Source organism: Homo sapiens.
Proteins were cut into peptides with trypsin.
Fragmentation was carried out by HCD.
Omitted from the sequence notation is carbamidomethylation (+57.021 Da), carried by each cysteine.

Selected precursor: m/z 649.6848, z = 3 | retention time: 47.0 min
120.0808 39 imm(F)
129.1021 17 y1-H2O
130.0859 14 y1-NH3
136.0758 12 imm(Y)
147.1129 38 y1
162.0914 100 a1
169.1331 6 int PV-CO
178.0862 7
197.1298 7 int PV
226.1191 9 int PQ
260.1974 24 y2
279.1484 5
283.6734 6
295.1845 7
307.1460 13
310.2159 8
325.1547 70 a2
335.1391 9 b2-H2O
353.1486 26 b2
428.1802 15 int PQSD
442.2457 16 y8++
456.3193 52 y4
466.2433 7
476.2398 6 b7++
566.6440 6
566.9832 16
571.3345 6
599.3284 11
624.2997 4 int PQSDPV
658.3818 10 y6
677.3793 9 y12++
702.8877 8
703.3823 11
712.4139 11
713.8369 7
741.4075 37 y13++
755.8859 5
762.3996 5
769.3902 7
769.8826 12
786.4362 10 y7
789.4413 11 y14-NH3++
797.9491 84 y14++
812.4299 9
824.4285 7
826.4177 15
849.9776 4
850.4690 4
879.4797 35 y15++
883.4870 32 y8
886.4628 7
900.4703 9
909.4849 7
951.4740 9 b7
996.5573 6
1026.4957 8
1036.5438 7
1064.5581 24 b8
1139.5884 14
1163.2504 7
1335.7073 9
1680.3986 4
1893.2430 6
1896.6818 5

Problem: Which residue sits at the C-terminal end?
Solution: Lysine, written K.

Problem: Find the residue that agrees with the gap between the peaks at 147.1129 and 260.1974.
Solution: Here the gap is 113.0845, a match for leucine or isoleucine (L/I) with its residue mass of 113.0841.

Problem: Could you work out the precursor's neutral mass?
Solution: 1946.033 Da; that is (m/z − 1.00728) times 3.

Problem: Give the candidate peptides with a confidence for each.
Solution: [+42.0106]-FYLQNRSLPQSDPVLK (99%)

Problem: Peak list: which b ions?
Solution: b2, b7 and b8.